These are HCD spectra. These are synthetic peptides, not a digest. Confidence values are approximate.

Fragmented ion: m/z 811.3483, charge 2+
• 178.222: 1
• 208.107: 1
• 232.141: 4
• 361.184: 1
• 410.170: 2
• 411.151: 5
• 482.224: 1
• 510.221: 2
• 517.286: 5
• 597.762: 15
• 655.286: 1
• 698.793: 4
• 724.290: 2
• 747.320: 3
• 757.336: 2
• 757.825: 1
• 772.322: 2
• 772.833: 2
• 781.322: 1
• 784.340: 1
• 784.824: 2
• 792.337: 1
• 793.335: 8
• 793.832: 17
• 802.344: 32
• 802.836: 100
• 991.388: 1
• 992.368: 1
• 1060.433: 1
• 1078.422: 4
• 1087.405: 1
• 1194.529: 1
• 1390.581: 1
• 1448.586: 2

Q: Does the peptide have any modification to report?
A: Yes, it has carbamidomethylation on C9.

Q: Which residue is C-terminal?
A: Arginine, symbol R.

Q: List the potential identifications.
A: QPSDVSSEC(cam)DREGR 0.99

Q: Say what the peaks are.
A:
b2-H2O 208.107
y2 232.141
y3 361.184
b4-H2O 410.170
b4-NH3 411.151
b5-NH3 510.221
y4 517.286
y10²⁺ 597.762
y11²⁺ 655.286
y12²⁺ 698.793
b13²⁺ 724.290
y13²⁺ 747.320
y6 792.337
precursor-H2O²⁺ 802.344
precursor-NH3²⁺ 802.836
y8-NH3 991.388
y9-NH3 1078.422
b10-H2O 1087.405
y10 1194.529

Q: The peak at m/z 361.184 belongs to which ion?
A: Ion: y3. m/z: 361.184. Corresponds to the last 3 residues (EGR), charge 1+.

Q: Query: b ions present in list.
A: b13.

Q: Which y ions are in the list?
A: y2, y3, y4, y6, y10, y11, y12 and y13.

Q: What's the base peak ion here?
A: m/z 802.836: precursor-NH3²⁺, the whole peptide after loss of ammonia.